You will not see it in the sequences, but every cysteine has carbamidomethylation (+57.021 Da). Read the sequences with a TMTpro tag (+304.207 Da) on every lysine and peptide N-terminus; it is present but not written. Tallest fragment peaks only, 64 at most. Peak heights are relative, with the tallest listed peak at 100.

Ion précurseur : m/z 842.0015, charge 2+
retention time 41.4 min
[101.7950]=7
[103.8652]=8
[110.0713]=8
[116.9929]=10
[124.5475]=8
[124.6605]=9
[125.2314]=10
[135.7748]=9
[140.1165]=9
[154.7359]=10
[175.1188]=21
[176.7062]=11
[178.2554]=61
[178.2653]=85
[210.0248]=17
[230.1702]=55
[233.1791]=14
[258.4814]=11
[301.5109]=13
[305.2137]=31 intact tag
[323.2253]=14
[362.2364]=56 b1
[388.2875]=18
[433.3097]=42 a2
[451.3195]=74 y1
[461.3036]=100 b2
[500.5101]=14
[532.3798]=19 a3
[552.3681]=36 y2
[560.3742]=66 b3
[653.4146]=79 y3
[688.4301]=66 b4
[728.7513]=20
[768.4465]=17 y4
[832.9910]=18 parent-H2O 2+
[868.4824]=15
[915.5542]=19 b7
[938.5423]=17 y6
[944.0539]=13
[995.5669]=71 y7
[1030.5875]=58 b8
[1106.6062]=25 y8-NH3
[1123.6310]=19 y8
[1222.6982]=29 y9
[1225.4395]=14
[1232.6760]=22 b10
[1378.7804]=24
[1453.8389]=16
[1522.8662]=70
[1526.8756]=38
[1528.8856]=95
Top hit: GVVQGGLDTTK
ID confidence: 0.99
Alternative assignments: nothing close
Theoretical neutral mass: 1681.9860 Da | Matched intensity: 54% | Bond coverage: 9 of 10 | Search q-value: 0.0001 | From protein: Perilipin-4 (Plin4, O88492) | Organism: Mus musculus | Precursor neutral mass: 1681.988 Da | Order not fixed by the main ion series: G6-L7

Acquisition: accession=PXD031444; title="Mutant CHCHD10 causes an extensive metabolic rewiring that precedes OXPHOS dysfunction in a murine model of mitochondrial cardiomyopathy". This sample is of Mus musculus origin. Conditions of this sample: material: heart. The proteins underwent trypsin digestion. Setup: Orbitrap Fusion Lumos, HCD.